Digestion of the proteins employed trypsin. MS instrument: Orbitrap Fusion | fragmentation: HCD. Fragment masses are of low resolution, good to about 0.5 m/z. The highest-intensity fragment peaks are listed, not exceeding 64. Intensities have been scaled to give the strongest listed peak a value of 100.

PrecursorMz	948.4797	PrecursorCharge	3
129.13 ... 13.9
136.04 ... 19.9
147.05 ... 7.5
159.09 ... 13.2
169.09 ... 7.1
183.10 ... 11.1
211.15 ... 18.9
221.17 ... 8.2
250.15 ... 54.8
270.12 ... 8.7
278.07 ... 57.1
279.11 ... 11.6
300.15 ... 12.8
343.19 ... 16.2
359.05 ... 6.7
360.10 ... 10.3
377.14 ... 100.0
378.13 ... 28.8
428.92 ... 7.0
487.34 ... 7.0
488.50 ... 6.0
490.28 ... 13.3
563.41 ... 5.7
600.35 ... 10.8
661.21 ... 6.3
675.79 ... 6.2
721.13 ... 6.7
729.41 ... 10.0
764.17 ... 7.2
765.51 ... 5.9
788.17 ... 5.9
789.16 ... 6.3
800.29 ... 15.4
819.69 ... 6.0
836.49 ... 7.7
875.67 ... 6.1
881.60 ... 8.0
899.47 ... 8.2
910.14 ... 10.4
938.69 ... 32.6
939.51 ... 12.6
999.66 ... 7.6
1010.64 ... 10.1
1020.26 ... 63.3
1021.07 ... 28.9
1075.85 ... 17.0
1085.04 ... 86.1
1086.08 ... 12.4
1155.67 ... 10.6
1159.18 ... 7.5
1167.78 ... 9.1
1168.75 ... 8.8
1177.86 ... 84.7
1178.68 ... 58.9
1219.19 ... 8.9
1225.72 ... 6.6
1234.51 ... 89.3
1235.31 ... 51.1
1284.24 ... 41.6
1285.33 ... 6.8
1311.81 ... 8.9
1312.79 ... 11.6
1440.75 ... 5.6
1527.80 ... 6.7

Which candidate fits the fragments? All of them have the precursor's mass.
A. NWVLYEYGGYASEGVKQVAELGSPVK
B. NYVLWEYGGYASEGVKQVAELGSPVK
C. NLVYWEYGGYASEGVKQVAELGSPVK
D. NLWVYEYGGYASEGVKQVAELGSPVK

Candidate B. Tally of matched b and y ions: 19 for A, 24 for B, 21 for C and 19 for D.

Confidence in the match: 0.99
Fragment ions:
y1 147.05
y3 343.19
y5 487.34
y6 600.35
y7 729.41
y9 899.47
y11 1155.67
y13 1311.81
y14 1440.75
y14^2+ 721.13
y15 1527.80
y18^2+ 910.14
y19^2+ 938.69
y20^2+ 1020.26
y21^2+ 1085.04
y22^2+ 1177.86
y23^2+ 1234.51
b2 278.07
b3 377.14
b4 490.28
y1-H2O 129.13
b3-H2O 359.05
b3-NH3 360.10
a2 250.15
y8 or y16^2+ 800.29
Y immonium 136.04
W immonium 159.09
b3 M+1 378.13